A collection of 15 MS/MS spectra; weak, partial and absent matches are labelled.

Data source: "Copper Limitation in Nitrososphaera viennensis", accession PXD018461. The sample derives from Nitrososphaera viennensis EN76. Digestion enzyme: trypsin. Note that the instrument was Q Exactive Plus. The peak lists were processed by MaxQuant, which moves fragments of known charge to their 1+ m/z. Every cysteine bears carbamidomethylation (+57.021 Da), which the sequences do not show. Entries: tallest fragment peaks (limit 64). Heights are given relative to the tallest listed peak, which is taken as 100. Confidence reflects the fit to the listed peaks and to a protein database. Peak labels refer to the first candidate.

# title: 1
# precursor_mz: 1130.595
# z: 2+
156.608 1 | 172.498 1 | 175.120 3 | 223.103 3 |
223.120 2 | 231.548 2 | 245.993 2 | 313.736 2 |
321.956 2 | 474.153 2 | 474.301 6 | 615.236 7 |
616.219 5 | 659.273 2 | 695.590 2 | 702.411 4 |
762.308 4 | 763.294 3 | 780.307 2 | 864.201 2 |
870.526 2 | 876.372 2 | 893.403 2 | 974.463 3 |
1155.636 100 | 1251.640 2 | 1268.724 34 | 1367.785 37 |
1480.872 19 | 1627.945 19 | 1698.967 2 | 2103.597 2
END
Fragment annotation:
175.120 y1 +R
474.301 y4 +TVV
702.411 y6 +ID
1155.636 y10
1268.724 y11 +I
1367.785 y12 +V
1480.872 y13 +I
1627.945 y14 +F
1698.967 y15 +A
780.307 b8
893.403 b9 +I
615.236 b7-H2O
616.219 b7-NH3
762.308 b8-H2O
763.294 b8-NH3
876.372 b9-NH3
974.463 b10-H2O
Candidate: DGSSNTAFIVIPQLDIDTVVR
Probability: 90%
Cleavages seen: 9 of 20
Order taken from the database: D1-T6, P12-D15, I16-D17, T18-V20

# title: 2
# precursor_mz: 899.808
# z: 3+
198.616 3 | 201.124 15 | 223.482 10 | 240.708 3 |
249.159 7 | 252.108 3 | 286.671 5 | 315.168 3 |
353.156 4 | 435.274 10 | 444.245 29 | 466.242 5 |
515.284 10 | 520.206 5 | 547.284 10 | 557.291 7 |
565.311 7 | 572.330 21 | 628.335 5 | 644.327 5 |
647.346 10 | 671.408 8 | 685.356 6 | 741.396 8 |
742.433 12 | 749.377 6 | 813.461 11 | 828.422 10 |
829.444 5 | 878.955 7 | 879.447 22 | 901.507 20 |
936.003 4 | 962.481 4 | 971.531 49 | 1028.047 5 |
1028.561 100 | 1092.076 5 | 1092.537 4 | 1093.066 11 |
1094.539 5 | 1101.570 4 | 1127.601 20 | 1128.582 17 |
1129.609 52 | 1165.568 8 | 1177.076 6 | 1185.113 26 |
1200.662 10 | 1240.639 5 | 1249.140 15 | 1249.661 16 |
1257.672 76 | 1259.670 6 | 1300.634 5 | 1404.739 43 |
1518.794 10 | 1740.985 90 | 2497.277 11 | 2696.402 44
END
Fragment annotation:
435.274 y3 +LFR
572.330 y4 +H
286.671 y4 2+
671.408 y5 +V
742.433 y6 +A
813.461 y7 +A
971.531 y9 +AS
1028.561 y10 +G
1129.609 y11 +T
565.311 y11 2+
1200.662 y12 +A
1257.672 y13 +G
1404.739 y14 +F
1518.794 y15 +N
828.422 y16 2+ +H
878.955 y17 2+ +T
1092.076 y21 2+
1127.601 y22 2+ +A
1185.113 y23 2+ +D
2497.277 y24 +K
1249.140 y24 2+
201.124 b2 +TV
444.245 b4 +KD
515.284 b5 +A
644.327 b6 +E
647.346 b12 2+
749.377 b14 2+ +FG
1240.639 y13-NH3
962.481 y19-NH3 2+
252.108 internal-HN
315.168 internal-KDA
353.156 internal-THN
466.242 internal-LTHN
Candidate: TVKDAEIALTHNFGATGASAAVHLFR
Probability: 99%
Cleavages seen: 19 of 25
Order taken from the database: T1-V2, I7-L9, A18-S19, L24-R26

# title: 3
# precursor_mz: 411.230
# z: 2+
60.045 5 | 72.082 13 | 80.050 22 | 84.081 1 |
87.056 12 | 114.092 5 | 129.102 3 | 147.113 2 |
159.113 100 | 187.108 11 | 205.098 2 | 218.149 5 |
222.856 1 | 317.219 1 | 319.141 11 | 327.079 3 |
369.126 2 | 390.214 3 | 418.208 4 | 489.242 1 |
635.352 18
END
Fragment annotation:
147.113 y1 +K
218.149 y2 +A
317.219 y3 +V
635.352 y6 +GFN
187.108 b2 +SV
129.102 y1-H2O
60.045 a1
159.113 a2
205.098 internal-GF
319.141 internal-GFN
418.208 internal-VGFN
72.082 immonium V
84.081 immonium K-NH3
87.056 immonium N
Candidate: SVGFNVAK
Probability: 99%
Cleavages seen: 4 of 7
Order taken from the database: S1-V2, G3-N5

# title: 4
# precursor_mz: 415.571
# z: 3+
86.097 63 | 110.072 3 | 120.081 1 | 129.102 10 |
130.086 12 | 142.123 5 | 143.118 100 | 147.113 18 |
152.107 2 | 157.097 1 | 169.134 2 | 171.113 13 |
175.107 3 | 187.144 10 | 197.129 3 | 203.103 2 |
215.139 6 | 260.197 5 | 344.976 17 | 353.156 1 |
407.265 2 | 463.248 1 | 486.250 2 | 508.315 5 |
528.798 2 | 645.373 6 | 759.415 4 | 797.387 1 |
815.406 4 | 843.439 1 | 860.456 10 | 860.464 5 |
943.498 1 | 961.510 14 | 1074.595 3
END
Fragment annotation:
147.113 y1 +K
260.197 y2 +L
407.265 y3 +F
508.315 y4 +T
645.373 y5 +H
759.415 y6 +N
860.464 y7 +T
961.510 y8 +T
1074.595 y9 +L
171.113 b2 +GI
129.102 y1-H2O
130.086 y1-NH3
843.439 y7-NH3
943.498 y8-H2O
528.798 y9-H2O 2+
143.118 a2
175.107 internal-TT-CO
187.144 internal-LT-CO
197.129 internal-LT-H2O
203.103 internal-TT
215.139 internal-LT
353.156 internal-TNH
86.097 immonium L/I
110.072 immonium H
120.081 immonium F
Candidate: GILTTNHTFLK
Probability: 99%
Cleavages seen: 9 of 10
Order taken from the database: G1-I2

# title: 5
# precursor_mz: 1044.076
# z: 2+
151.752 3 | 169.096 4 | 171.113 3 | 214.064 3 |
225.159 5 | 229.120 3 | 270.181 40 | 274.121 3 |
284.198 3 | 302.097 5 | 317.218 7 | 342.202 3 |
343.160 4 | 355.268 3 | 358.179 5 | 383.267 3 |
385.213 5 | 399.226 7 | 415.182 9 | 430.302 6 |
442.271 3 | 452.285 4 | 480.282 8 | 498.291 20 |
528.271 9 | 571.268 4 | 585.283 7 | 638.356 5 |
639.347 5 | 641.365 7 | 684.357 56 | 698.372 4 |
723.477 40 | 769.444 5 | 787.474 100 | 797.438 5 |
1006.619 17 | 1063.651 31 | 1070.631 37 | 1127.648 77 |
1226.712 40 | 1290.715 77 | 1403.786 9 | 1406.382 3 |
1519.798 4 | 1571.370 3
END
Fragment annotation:
317.218 y3 +GLK
430.302 y4 +L
787.474 y7 +PLM(ox)
1070.631 y10 +PSV
1127.648 y11 +G
1290.715 y12 +Y
1403.786 y13 +I
270.181 b3 +VGL
383.267 b4 +L
498.291 b5 +D
684.357 b7 +AD
797.438 b8 +I
723.477 y7-CH4SO
1063.651 y11-CH4SO
1226.712 y12-CH4SO
480.282 b5-H2O
355.268 a4
769.444 a8
171.113 internal-GL
229.120 internal-LD
284.198 internal-GLL
302.097 internal-DAD
342.202 internal-LLD
358.179 internal-PLM(ox)
399.226 internal-GLLD
415.182 internal-LDAD
641.365 internal-PLM(ox)LGL
Candidate: VGLLDADIYGPSVPLM(ox)LGLK
Probability: 99%
Cleavages seen: 10 of 19
Order taken from the database: V1-L3, A6-D7, P11-V13, P14-M16, G18-K20

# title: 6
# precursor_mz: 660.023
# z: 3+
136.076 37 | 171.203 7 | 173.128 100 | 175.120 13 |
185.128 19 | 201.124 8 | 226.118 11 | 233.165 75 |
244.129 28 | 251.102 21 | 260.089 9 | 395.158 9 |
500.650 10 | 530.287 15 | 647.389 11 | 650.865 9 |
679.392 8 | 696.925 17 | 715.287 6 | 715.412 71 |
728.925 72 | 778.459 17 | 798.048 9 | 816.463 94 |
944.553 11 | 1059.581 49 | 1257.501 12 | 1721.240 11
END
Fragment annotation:
175.120 y1 +R
679.392 y13 2+
728.925 y14 2+ +V
778.459 y15 2+ +V
260.089 b3 +GSD
647.389 y13-CH4SO 2+
696.925 y14-CH4SO 2+
136.076 immonium Y
Candidate: GSDYVVLVAGVGRKPGM(ox)TR
Probability: 90%
Cleavages seen: 5 of 18
Order taken from the database: G1-D3, L7-T18

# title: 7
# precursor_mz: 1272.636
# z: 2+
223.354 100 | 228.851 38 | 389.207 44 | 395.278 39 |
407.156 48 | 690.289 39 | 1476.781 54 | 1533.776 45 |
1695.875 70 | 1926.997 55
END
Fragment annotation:
1695.875 y18
407.156 b4
Candidate: SGFDLVMVYGDTNSTLAGALAAVGSK
Probability: 60%
Not ruled out: none of these (confidence 40%)

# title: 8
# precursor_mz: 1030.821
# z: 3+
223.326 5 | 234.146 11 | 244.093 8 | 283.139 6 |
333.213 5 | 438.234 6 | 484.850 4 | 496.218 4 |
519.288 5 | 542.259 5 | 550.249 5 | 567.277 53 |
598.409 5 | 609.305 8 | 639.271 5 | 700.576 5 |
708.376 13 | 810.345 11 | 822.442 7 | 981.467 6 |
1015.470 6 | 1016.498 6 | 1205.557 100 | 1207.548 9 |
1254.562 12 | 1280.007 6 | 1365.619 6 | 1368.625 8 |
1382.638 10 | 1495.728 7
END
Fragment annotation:
639.271 y6
810.345 y8 +GN
1205.557 y13
1368.625 y14 +Y
1015.470 b8
981.467 y19-NH3 2+
283.139 internal-PGGA
496.218 internal-PPDW
609.305 internal-PPDWI
708.376 internal-PPDWIV
Candidate: VMEQLNWNPPDWIVYPGGALGNTSSCGK
Probability: 60%
Not ruled out: none of these (confidence 40%)

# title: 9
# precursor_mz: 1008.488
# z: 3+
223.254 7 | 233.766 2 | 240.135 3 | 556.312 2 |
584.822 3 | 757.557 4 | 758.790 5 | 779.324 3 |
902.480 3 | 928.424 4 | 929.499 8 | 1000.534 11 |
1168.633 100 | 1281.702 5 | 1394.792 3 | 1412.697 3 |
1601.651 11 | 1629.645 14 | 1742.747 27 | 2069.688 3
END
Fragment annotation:
928.424 y16 2+
1168.633 b10
584.822 b10 2+
Candidate: KKEVARPMMPGEYVLASEPVM(ox)CNTNR
Probability: 35%
Not ruled out: none of these (confidence 65%)

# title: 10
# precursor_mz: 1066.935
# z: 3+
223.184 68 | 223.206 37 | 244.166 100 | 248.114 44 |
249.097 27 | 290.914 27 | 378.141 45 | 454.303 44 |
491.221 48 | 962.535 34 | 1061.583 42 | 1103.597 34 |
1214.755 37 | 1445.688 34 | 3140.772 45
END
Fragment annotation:
244.166 y2 +PK
454.303 y4 +PL
1214.755 y11
962.535 b8
248.114 b2-H2O
249.097 b2-NH3
378.141 b3-NH3
491.221 b4-NH3
Candidate: QHELLELVQLLNNDPEVHGILVQLPLPK
Probability: 60%
Not ruled out: none of these (confidence 40%)

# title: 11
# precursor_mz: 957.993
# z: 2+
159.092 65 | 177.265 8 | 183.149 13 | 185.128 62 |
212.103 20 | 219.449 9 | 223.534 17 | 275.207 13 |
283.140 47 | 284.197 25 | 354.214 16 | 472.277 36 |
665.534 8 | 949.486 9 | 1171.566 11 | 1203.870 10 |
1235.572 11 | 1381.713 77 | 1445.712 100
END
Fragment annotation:
1235.572 y11
1445.712 y13 +PL
185.128 b2 +IA
284.197 b3 +V
1171.566 y11-CH4SO
1381.713 y13-CH4SO
949.486 parent-NH3 2+
159.092 immonium W
Candidate: IAVWPLSGLYSATYAM(ox)R
Probability: 90%
Cleavages seen: 4 of 16
Order taken from the database: I1-A2, P5-L6, S7-R17

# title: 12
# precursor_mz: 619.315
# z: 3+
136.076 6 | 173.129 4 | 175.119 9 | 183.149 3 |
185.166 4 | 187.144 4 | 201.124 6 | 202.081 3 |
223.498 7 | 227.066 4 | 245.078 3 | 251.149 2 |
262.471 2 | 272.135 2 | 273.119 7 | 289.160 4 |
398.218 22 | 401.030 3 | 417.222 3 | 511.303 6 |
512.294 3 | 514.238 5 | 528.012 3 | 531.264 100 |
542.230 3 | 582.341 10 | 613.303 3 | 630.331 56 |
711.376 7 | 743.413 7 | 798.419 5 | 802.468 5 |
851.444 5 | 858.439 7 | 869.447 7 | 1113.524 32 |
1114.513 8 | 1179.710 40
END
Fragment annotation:
175.119 y1 +R
289.160 y2 +N
417.222 y3 +Q
531.264 y4 +N
630.331 y5 +V
743.413 y6 +L
858.439 y7 +D
398.218 b3 +FLH
511.303 b4 +I
582.341 b5 +A
711.376 b6 +E
798.419 b7 +S
869.447 b8 +A
1113.524 b10 +ED
272.135 y2-NH3
514.238 y4-NH3
851.444 b8-H2O
613.303 parent-H2O 3+
227.066 internal-ED-H2O
245.078 internal-ED
251.149 internal-LH
Candidate: FLHIAESAEDLVNQNR
Probability: 99%
Cleavages seen: 13 of 15
Order taken from the database: F1-H3

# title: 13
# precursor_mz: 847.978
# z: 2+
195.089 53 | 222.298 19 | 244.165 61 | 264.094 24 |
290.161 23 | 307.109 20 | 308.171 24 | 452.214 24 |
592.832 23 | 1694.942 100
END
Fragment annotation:
244.165 y2 +PK
195.089 b2 +HG
308.171 b3 +I
290.161 b3-H2O
1694.942 parent
Candidate: HGILFQHPLIHSAPK
Probability: 60%
Not ruled out: none of these (confidence 40%)

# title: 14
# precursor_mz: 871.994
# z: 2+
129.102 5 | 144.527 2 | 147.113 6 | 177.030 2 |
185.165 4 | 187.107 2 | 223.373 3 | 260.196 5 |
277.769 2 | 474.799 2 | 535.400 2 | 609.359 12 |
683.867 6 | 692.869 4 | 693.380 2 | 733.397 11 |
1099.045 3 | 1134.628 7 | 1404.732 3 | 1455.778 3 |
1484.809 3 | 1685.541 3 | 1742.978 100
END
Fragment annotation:
147.113 y1 +K
260.196 y2 +L
609.359 y5 +YSV
1134.628 b10
692.869 b12 2+ +YS
129.102 y1-H2O
683.867 b12-H2O 2+
733.397 b13-H2O 2+
185.165 a2
1742.978 parent
Candidate: LVSEAIRIHDYSVLK
Probability: 90%
Cleavages seen: 4 of 14
Order taken from the database: L1-D10, Y11-S12

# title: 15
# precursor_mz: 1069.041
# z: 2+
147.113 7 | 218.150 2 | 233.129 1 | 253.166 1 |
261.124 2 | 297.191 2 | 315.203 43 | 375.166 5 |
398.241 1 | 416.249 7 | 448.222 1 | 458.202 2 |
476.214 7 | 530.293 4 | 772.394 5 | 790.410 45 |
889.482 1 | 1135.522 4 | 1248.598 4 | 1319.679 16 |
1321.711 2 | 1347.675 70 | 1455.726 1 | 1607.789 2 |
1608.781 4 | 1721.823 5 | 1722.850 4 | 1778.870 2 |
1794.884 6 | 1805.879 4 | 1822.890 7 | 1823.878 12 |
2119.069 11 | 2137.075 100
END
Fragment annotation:
147.113 y1 +K
218.150 y2 +A
315.203 y3 +P
416.249 y4 +T
530.293 y5 +N
790.410 y7 +PY
889.482 y8 +V
1135.522 b9
1248.598 b10 +L
1347.675 b11 +V
1607.789 b13 +PY
1721.823 b14 +N
1822.890 b15 +T
297.191 y3-H2O
398.241 y4-H2O
772.394 y7-H2O
253.166 b2-NH3
1319.679 a11
1794.884 a15
2137.075 parent
233.129 internal-PY-CO
261.124 internal-PY
375.166 internal-PYN
448.222 internal-ANVY
476.214 internal-PYNT
1823.878 b15 isotope
Candidate: IREANVYCELVPYNTPAK
Probability: 90%
Cleavages seen: 8 of 17
Order taken from the database: I1-E9, P12-Y13